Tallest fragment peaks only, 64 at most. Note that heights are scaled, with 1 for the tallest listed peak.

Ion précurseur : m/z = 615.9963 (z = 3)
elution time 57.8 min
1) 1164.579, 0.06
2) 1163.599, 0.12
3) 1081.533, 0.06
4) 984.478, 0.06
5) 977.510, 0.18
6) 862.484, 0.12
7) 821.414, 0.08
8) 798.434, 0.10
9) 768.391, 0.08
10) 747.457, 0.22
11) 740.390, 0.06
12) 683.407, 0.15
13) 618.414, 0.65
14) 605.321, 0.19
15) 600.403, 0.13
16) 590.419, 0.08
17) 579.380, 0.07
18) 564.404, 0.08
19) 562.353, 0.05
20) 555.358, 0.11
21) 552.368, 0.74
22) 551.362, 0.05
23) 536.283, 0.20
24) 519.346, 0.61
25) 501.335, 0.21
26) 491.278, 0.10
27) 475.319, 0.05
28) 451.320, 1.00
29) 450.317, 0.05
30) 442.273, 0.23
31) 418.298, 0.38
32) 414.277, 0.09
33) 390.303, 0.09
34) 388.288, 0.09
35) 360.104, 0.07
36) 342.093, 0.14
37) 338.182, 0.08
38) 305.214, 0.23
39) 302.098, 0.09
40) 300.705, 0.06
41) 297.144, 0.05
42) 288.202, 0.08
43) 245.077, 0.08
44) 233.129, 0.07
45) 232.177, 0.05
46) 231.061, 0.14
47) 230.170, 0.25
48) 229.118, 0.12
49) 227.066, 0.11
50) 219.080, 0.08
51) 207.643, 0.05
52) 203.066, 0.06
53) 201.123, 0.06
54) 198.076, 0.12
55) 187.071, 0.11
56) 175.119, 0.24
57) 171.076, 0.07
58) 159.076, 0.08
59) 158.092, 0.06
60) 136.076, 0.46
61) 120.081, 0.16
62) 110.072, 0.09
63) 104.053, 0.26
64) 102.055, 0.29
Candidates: {"(+304.21)-LTVEDDADMTK(+304.21)": "firm, 99%"}
Mods: a TMTpro tag on the N-terminus and a TMTpro tag on K11
Molecular formula: C66[13C]14H134N14[15N]4O28S
Calculated mass: 1844.9687 Da
Share of listed intensity explained: 63%
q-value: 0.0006
Neutral mass: 1844.967 Da
Peak identities: imm. E (102.055) | imm. M (104.053) | internal-DA-CO (159.076) | internal-DA (187.071) | internal-TV (201.123) | internal-DD-CO (203.066) | internal-ED-H2O (227.066) | internal-VE (229.118) | internal-DD (231.061) | internal-ED (245.077) | internal-DDA (302.098) | whole tag (305.214) | internal-EDD-H2O (342.093) | internal-EDD (360.104) | a_1 (390.303) | b_1 (418.298) | y_1 (451.320) | b_2-H2O (501.335) | b_2 (519.346) | y_2 (552.368) | a_3 (590.419) | b_3-H2O (600.403) | b_3 (618.414) | y_3 (683.407) | b_4 (747.457) | y_4 (798.434) | b_5 (862.484) | b_6 (977.510)

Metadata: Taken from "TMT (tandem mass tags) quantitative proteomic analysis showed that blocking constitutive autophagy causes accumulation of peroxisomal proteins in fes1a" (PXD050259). The sample under study is from Arabidopsis thaliana. Sample details: material: seedlings; medium: MS solid medium. Protein digestion was performed with trypsin. Instrument = Q Exactive HF; fragmentation = HCD.